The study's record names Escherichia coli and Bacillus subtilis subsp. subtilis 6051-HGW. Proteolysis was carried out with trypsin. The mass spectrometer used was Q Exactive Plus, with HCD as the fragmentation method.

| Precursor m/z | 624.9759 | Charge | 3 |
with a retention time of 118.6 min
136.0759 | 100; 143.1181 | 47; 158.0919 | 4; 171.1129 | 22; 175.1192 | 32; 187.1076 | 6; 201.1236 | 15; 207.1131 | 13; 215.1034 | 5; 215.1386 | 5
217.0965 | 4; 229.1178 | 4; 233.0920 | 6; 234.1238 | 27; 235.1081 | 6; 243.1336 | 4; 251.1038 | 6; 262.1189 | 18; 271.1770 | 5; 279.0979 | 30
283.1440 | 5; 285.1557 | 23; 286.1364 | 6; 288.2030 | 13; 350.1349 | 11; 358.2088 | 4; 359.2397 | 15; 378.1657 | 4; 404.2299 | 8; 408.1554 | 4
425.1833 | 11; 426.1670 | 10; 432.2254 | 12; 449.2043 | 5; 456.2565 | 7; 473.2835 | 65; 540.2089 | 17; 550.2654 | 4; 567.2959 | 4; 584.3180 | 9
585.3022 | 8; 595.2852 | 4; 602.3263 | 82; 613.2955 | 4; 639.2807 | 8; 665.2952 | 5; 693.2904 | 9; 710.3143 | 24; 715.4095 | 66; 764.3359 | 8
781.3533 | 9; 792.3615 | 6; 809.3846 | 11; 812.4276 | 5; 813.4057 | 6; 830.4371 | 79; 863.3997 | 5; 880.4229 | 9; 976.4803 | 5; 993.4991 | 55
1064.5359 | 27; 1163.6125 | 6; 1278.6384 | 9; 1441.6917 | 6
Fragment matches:
175.12 y1 +R
288.20 y2 +L
359.24 y3 +A
473.28 y4 +N
602.33 y5 +E
715.41 y6 +L
358.21 y6++
830.44 y7 +D
993.50 y8 +Y
1064.54 y9 +A
1163.61 y10 +V
1278.64 y11 +D
1441.69 y12 +Y
171.11 b2 +AV
285.16 b3 +N
432.23 b4 +F
595.29 b5 +Y
710.31 b6 +D
809.38 b7 +V
880.42 b8 +A
158.09 y1-NH3
271.18 y2-NH3
456.26 y4-NH3
584.32 y5-H2O
585.30 y5-NH3
812.43 y7-H2O
813.41 y7-NH3
976.48 y8-NH3
693.29 b6-NH3
792.36 b7-NH3
863.40 b8-NH3
143.12 a2
404.23 a4
567.30 a5
187.11 internal-DV-CO
201.12 internal-DL-CO
207.11 internal-AY-CO
215.10 internal-DV
215.14 internal-LE-CO
229.12 internal-DL
234.12 internal-NF-CO
235.11 internal-AY
243.13 internal-LE
251.10 internal-YD-CO
262.12 internal-NF
279.10 internal-YD
350.13 internal-AYD
378.17 internal-YDV
425.18 internal-NFY
426.17 internal-FYD
449.20 internal-YDVA
540.21 internal-NFYD
136.08 Y immonium
Candidates, best first: {"AVNFYDVAYDLENALR": "almost certain"}
Modified residues: none | Formula: C85H125N21O27 | Monoisotopic mass: 1871.9054 Da | Mass error: +0.3 ppm | Matched intensity: 94% | Backbone bonds with an ion: 14 of 15 | From protein: UPF0342 protein YheA (yheA, O07542) | Location: 2-17 | Species: Bacillus subtilis | Observed mass: 1871.906 Da | Residues whose order the peaks leave open: A1-V2